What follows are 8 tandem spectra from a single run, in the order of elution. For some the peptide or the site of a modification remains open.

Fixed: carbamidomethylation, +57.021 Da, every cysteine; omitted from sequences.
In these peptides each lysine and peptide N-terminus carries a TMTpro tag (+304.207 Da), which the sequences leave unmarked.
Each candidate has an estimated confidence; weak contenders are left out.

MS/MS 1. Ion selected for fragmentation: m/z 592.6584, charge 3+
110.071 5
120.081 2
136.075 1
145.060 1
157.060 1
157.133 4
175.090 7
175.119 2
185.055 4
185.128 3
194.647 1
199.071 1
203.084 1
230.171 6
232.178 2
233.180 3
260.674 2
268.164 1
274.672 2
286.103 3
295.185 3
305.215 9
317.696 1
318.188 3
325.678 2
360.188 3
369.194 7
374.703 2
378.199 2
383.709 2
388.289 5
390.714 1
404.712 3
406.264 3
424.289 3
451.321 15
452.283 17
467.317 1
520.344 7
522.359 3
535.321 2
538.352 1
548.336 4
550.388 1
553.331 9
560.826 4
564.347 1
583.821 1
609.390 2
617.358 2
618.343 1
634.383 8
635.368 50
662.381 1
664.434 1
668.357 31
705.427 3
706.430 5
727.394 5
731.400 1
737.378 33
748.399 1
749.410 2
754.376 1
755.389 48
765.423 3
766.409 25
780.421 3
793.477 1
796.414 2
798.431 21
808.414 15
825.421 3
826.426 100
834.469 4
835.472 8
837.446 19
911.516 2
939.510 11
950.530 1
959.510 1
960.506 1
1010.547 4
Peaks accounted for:
  826.426 b5
  635.368 y3
  755.389 b4
  737.378 b4-H2O
  668.357 b3
  766.409 y4
  798.431 a5
  837.446 y5
  452.283 b1
  808.414 b5-H2O
  451.321 y1
  939.510 b6
  305.215 whole tag
  553.331 b2
  520.344 y2-H2O
  175.090 internal AM-CO
  727.394 a4
  157.133 internal AI-CO
  1010.547 b7
  185.055 internal N(-nh3)S
  318.188 y3^2+
  185.128 internal AI
  424.289 a1
  260.674 y2-H2O^2+
  911.516 a6
  617.358 y3-H2O
  120.081 immonium F
  383.709 y4^2+
  535.321 b2-H2O
  374.703 y4-H2O^2+
  203.084 internal AM
  950.530 y6
  748.399 y4-H2O
  538.352 y2
  618.343 y3-NH3
  157.060 internal N(-nh3)S-CO
Likeliest peptide: FTDSAIAMN(-nh3)SK
Probability: 0.40
Also possible: another sequence or form (0.60)
Measured neutral mass: 1774.953 Da

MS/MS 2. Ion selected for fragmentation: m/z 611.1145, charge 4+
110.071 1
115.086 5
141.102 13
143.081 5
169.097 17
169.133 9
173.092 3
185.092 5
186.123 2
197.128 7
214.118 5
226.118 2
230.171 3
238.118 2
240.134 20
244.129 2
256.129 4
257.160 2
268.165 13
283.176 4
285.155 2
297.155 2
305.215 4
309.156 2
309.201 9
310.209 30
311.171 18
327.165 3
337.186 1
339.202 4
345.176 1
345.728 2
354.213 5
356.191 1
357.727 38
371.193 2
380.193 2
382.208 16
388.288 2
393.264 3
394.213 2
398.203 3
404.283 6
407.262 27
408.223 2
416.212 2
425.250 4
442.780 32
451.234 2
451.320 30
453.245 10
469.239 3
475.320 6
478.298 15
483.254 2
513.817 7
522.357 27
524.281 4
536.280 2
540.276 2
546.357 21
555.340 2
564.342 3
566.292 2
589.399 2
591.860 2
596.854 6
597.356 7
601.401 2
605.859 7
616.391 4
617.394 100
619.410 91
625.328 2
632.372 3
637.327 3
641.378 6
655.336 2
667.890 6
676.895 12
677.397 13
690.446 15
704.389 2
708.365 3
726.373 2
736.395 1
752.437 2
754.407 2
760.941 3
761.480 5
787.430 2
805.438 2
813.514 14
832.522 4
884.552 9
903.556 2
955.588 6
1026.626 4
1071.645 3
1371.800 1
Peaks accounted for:
  617.394 b4
  619.410 y3
  310.209 y3^2+
  451.320 y1
  522.357 y2
  546.357 b3
  240.134 internal AAP
  311.171 internal AAAP
  169.097 internal AP
  382.208 internal PAAAA
  690.446 y4
  813.514 b6
  141.102 internal AP-CO
  268.165 internal APV
  453.245 internal PAAAAA
  169.133 internal PV-CO
  884.552 b7
  197.128 internal PV
  475.320 b2
  955.588 b8
  404.283 b1
  761.480 y5
  143.081 internal AA
  115.086 internal AA-CO
  214.118 internal AAA
  1026.626 b9
  832.522 y6
  305.215 whole tag
  339.202 internal AAPV
  1071.645 y9
  173.092 internal AT
  226.118 internal AAT-H2O
  285.155 internal AAAA
  244.129 internal AAT
  589.399 a4
  345.728 y4^2+
  601.401 y3-H2O
  903.556 y7
  345.176 internal AATT
Likeliest peptide: VAAAPVAAATTAAPAAAAAPAK
Probability: 0.99
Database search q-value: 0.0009
Source protein: Large ribosomal subunit protein uL10 (RPLP0, P05388)
Species: Homo sapiens
Measured neutral mass: 2440.429 Da

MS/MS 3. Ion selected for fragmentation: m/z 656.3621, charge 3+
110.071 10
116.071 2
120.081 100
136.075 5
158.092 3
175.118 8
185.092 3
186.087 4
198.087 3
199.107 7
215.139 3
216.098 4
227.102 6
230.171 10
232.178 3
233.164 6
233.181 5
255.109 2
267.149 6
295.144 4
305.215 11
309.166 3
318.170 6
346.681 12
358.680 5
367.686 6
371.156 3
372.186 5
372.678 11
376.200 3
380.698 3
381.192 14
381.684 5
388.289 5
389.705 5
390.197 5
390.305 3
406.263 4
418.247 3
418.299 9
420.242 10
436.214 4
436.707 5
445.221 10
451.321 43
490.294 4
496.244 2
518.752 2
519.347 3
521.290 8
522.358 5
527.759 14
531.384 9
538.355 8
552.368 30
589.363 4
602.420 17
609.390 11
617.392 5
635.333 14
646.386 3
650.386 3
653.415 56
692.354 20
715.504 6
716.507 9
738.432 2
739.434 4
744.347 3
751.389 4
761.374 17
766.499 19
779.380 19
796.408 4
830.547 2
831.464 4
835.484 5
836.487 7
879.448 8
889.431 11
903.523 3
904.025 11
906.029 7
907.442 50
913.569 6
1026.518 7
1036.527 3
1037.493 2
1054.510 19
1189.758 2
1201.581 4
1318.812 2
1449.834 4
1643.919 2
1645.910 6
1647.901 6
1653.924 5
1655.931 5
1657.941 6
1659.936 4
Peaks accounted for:
  120.081 immonium F
  653.415 y3
  907.442 b6
  451.321 y1
  552.368 y2
  692.354 b4
  1054.510 b7
  766.499 y4
  779.380 b5
  761.374 b5-H2O
  635.333 b3
  305.215 whole tag
  889.431 b6-H2O
  420.242 b1
  521.290 b2
  879.448 a6
  1026.518 a7
  267.149 internal FF-CO
  913.569 y5
  751.389 a5
  1201.581 b8
  216.098 internal TN
  295.144 internal FF
  198.087 internal TN-H2O
  215.139 internal IT
  1037.493 b7-NH3
Likeliest peptide: DTNGSQFFITTK
Probability: 0.99
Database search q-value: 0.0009
Source protein: Peptidyl-prolyl cis-trans isomerase G (PPIG, Q13427)
Species: Homo sapiens
Measured neutral mass: 1966.064 Da

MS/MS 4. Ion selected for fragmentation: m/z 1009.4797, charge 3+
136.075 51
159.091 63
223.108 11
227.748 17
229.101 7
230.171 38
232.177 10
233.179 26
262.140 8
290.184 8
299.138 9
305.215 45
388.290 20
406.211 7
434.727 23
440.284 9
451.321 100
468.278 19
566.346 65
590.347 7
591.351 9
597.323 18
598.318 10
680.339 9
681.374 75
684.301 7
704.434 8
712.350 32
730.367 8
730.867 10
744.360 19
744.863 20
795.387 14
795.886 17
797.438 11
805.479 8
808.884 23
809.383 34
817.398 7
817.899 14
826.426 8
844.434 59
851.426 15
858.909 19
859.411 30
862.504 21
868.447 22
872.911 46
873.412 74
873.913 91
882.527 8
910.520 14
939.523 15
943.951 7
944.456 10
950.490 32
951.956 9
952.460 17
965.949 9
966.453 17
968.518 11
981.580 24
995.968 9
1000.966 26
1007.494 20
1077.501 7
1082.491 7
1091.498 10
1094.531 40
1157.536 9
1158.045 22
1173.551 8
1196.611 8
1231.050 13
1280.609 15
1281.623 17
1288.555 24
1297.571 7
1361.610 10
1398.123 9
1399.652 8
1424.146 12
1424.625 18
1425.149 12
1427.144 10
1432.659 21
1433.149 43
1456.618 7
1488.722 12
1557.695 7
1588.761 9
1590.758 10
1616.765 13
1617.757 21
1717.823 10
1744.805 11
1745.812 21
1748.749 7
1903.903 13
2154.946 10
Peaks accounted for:
  451.321 y1
  873.913 b11^2+ 2nd isotope
  681.374 y3
  873.412 b11^2+ isotope
  566.346 y2
  159.091 immonium W
  844.434 y4
  136.075 immonium Y
  872.911 b11^2+
  305.215 whole tag
  1094.531 y6
  809.383 b10^2+ isotope
  712.350 b3
  950.490 b5-NH3
  1000.966 b13-NH3^2+
  434.727 b4^2+
  808.884 b10^2+
  868.447 b4
  1617.757 b10 isotope
  1745.812 b11 isotope
  1007.494 y5
  744.863 b9^2+ isotope
  468.278 b1
  744.360 b9^2+
  597.323 b2
  966.453 b12^2+ isotope
  1281.623 y7 isotope
  851.426 b4-NH3
  1280.609 y7
  1616.765 b10
  1744.805 b11
  1588.761 a10
  440.284 a1
  965.949 b12^2+
  826.426 y4-H2O
  1082.491 b14-NH3^2+
  1077.501 y6-NH3
  229.101 internal PM
Likeliest peptide: YEDRVPMYEEQWSYYDDK as its M+2 isotope
Probability: 0.98
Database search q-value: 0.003
Source protein: Tight junction protein 1 (TJP1, Q07157)
Species: Homo sapiens
Measured neutral mass: 3025.417 Da (M+2 peak)

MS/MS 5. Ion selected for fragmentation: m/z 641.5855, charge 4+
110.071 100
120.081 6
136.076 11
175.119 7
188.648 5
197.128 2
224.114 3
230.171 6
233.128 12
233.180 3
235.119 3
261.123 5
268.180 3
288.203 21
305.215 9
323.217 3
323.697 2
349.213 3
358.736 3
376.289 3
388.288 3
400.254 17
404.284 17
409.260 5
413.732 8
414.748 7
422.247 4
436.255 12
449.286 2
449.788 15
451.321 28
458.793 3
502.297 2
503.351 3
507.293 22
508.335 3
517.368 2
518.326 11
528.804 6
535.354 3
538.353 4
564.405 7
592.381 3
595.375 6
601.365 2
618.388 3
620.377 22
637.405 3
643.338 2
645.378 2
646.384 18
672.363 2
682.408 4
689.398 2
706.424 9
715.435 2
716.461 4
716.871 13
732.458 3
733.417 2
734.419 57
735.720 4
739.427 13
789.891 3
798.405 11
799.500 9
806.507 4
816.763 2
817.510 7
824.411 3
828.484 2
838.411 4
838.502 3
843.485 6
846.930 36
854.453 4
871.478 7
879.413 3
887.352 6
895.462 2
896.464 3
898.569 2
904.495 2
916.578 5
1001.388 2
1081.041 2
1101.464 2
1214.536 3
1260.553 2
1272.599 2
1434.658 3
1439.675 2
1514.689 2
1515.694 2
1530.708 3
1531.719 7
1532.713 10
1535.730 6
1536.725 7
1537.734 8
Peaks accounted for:
  110.071 immonium H
  734.419 b4
  846.930 y11^2+
  451.321 y1
  507.293 b2
  620.377 b3
  716.871 y9^2+
  436.255 b1
  233.128 internal PY-CO
  798.405 y10^2+
  136.076 immonium Y
  305.215 whole tag
  706.424 a4
  564.405 y2
  871.478 b5
  528.804 y6^2+
  843.485 a5
  120.081 immonium F
  261.123 internal PY
  838.411 y11-NH3^2+
  854.453 b5-NH3
  806.507 y4
  592.381 a3
  235.119 internal HP
  789.891 y10-NH3^2+
  879.413 b12^2+
  643.338 y8^2+
Likeliest peptide: MALNHPYFNDLDNQIK, carrying a sodium ion in place of a proton (+21.982 Da) at an undetermined site
Probability: 0.90
Source protein: Cyclin-dependent kinase 1 (CDK1, P06493)
Species: Homo sapiens
Measured neutral mass: 2562.313 Da

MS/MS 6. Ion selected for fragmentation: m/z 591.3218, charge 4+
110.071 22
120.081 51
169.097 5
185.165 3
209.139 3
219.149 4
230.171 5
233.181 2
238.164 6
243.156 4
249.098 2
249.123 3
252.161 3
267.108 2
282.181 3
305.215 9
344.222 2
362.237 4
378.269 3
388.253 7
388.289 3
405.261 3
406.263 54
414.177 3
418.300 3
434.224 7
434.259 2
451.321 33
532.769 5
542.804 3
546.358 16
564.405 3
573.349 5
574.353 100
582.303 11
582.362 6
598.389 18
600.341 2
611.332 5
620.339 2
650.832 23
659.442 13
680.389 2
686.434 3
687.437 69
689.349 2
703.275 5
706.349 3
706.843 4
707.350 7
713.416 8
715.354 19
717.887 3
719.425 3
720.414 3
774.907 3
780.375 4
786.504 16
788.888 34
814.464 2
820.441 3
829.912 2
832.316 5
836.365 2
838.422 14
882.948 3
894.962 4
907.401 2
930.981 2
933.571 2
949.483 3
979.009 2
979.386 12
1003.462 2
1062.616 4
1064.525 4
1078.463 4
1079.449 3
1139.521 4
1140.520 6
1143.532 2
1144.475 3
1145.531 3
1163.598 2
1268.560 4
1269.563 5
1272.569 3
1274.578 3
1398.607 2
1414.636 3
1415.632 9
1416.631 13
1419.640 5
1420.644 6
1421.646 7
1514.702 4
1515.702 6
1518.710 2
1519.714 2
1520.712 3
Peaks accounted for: nothing assigned
Likeliest peptide: no peptide assigned
Measured neutral mass: 2361.258 Da

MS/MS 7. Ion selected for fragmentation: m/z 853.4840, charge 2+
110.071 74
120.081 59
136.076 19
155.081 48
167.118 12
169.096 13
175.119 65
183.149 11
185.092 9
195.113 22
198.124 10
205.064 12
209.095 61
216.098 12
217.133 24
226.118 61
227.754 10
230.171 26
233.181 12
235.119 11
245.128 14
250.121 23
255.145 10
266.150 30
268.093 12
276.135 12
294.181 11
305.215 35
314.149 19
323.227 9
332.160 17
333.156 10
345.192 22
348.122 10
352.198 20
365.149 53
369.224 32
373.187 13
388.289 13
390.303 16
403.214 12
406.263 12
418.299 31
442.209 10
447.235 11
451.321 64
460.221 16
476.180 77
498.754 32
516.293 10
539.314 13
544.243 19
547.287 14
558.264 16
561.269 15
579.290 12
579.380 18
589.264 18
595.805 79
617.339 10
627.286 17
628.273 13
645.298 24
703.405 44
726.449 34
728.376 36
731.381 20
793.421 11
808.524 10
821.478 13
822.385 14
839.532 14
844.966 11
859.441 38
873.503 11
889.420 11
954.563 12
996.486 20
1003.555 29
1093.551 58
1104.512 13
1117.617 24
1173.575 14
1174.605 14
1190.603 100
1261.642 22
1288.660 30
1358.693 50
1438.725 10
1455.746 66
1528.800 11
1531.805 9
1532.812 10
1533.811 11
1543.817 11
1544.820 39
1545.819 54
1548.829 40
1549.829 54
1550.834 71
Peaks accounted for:
  175.119 y1
  120.081 immonium F
  703.405 b4
  305.215 whole tag
  418.299 b1
  1288.660 y11
  1003.555 y8
  1117.617 y9
  390.303 a1
  561.269 y4-H2O
  1174.605 y10
  579.290 y4
  793.421 y6
  844.966 parent-NH3^2+
Likeliest peptide: INGNPITIFQER
Probability: 0.85
Also possible: another sequence or form (0.15)
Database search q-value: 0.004
Source protein: Glyceraldehyde-3-phosphate dehydrogenase (GAPDH, P04406)
Species: Homo sapiens
Measured neutral mass: 1704.953 Da

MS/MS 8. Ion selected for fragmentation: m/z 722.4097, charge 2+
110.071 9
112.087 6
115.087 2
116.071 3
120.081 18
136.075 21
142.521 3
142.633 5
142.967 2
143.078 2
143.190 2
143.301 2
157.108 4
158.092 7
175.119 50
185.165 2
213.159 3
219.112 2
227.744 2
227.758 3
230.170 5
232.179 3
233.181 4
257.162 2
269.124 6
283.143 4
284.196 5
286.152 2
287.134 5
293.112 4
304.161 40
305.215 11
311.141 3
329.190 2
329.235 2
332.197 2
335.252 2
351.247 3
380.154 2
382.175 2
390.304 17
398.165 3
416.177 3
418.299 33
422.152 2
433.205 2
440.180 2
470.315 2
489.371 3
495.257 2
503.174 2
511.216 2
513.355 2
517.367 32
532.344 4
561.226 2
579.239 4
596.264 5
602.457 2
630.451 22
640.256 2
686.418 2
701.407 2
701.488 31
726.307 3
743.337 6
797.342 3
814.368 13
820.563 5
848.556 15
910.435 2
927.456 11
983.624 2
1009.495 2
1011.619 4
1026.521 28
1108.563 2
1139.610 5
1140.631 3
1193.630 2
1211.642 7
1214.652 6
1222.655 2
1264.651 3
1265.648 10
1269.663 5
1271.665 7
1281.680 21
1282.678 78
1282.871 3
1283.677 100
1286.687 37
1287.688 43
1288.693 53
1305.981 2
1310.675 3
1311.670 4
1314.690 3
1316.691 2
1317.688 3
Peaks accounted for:
  175.119 y1
  304.161 y2
  418.299 b1
  517.367 b2
  701.488 b4
  1026.521 y8
  630.451 b3
  136.075 immonium Y
  120.081 immonium F
  390.304 a1
  848.556 b5
  814.368 y6
  927.456 y7
  305.215 whole tag
  158.092 y1-NH3
  743.337 y5
  112.087 immonium R-NH3
  287.134 y2-NH3
  596.264 y4
  820.563 a5
  284.196 internal VIA
  283.143 internal FY-CO
  293.112 internal YE
  579.239 y4-NH3
  157.108 y1-H2O
  1011.619 b6
  213.159 internal VI
  726.307 y5-NH3
  797.342 y6-NH3
  416.177 y3-NH3
  489.371 a2
  311.141 internal FY
  185.165 internal VI-CO
  602.457 a3
  433.205 y3
  382.175 internal AFY
  440.180 internal FYE
  511.216 internal AFYE
  219.112 internal AF
  286.152 y2-H2O
  332.197 internal IAF
  495.257 internal IAFY
  983.624 a6
  1009.495 y8-NH3
  910.435 y7-NH3
Likeliest peptide: IVIAFYEER
Probability: 0.99
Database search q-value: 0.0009
Measured neutral mass: 1442.805 Da

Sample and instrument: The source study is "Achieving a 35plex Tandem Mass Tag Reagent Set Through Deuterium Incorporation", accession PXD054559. Source species: Homo sapiens. The sample: material: cells. Proteins were cut into peptides with trypsin. The method of fragmentation was HCD.